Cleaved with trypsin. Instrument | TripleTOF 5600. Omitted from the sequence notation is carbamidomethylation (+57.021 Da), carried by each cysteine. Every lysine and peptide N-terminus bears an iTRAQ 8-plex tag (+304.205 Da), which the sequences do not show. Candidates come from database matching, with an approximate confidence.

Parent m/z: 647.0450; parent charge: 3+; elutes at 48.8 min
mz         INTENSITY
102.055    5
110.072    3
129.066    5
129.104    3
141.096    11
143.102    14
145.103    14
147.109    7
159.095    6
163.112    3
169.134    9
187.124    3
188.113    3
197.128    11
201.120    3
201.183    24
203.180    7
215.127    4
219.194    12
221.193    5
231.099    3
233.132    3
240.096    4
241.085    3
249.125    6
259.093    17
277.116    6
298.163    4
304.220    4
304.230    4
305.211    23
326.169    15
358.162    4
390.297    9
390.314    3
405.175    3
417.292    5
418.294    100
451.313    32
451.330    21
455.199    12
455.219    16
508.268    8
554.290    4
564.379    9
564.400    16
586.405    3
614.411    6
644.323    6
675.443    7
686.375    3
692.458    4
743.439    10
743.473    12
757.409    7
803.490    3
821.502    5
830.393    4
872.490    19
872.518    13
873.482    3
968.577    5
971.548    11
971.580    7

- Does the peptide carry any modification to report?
  The answer is no.

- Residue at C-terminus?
  Lysine, K.

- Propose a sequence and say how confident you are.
  1. IPVEEVFEQLK [0.99]

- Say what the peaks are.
  451.31,y1
564.40,y2
692.46,y3
821.50,y4
968.58,y5
418.29,b1
614.41,b3
743.47,b4
872.49,b5
971.58,b6
675.44,y3-NH3
803.49,y4-H2O
390.30,a1
326.17,PVE internal
358.16,VEE internal
405.18,FEQ internal
102.06,Imm-E
305.21,tag ion